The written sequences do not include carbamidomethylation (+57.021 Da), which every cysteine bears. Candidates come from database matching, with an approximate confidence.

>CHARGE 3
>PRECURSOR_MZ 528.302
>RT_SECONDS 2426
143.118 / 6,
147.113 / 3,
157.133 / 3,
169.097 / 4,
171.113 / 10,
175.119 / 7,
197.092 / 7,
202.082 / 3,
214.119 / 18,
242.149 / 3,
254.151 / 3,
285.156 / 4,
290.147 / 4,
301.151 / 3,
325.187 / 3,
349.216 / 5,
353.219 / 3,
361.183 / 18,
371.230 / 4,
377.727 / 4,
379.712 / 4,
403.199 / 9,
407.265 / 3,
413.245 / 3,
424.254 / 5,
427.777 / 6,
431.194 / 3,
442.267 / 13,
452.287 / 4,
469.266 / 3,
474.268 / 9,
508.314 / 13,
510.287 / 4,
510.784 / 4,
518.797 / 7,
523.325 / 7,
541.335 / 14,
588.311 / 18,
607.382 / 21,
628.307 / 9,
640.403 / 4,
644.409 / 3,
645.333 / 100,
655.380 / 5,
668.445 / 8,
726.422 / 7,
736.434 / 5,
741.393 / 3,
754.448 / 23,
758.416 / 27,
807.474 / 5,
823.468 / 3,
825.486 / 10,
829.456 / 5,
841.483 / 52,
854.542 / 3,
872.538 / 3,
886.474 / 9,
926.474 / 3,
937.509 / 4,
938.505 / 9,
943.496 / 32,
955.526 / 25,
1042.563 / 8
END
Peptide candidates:
1. VAASLVVGGALGNLADR (99%)
Theoretical neutral mass: 1581.8839 Da
Matched intensity: 58%
Cleavages seen: 14 of 16
Order not shown by the fragments: V1-A2, S4-L5
Assigned peaks: 175.119 y1; 290.147 y2; 361.183 y3; 474.268 y4; 588.311 y5; 645.333 y6; 758.416 y7; 379.712 y7²⁺; 829.456 y8; 886.474 y9; 943.496 y10; 1042.563 y11; 171.113 b2; 242.149 b3; 442.267 b5; 541.335 b6; 640.403 b7; 754.448 b9; 825.486 b10; 628.307 y6-NH3; 741.393 y7-NH3; 926.474 y10-NH3; 424.254 b5-H2O; 523.325 b6-H2O; 736.434 b9-H2O; 807.474 b10-H2O; 143.118 a2; 285.156 int. LGN; 371.230 int. ASLV
Likely also present: VNSFVTFLK (2+, m/z 527.80): 147.113 y1; 214.119 b2; 301.151 b3; 407.265 y3; 508.314 y4; 607.382 y5; 841.483 y7; 955.526 y8

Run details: Sample source (organism): Ferrimicrobium acidiphilum DSM 19497. Experimental condition: strain: DSM 19497; material: cells. The proteins were cleaved with trypsin. Acquired on Orbitrap Fusion with HCD.